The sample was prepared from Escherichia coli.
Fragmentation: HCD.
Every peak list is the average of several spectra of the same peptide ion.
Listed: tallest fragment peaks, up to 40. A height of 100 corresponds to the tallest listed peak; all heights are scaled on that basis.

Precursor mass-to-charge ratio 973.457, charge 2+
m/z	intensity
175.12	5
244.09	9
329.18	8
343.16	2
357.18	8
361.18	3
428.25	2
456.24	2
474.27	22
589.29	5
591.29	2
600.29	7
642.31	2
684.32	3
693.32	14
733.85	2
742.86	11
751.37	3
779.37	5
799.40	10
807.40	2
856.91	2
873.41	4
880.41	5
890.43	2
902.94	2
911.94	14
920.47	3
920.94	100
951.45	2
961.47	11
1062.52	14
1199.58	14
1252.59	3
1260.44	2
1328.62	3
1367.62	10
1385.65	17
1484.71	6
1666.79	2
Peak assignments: y1 (175.12), b3 (244.09), a4 (329.18), b4 (357.18), y3 (361.18), a5 (428.25), b5 (456.24), y4 (474.27), y5 (589.29), b7 (642.31), a8 (751.37), b8 (779.37), y7 (807.40), b9 (880.41), b10 (951.45)
Call: AGDIVGEHTAM(+57.02)FADIGER [confident]
Mods: carbamidomethylation on M11
Molecular formula: C82H128N24O29S
Calculated mass: 1944.9000 Da
Bond coverage: 12 of 17
Order not fixed by the main ion series: A1-D3, G6-E7, F12-A13, G16-E17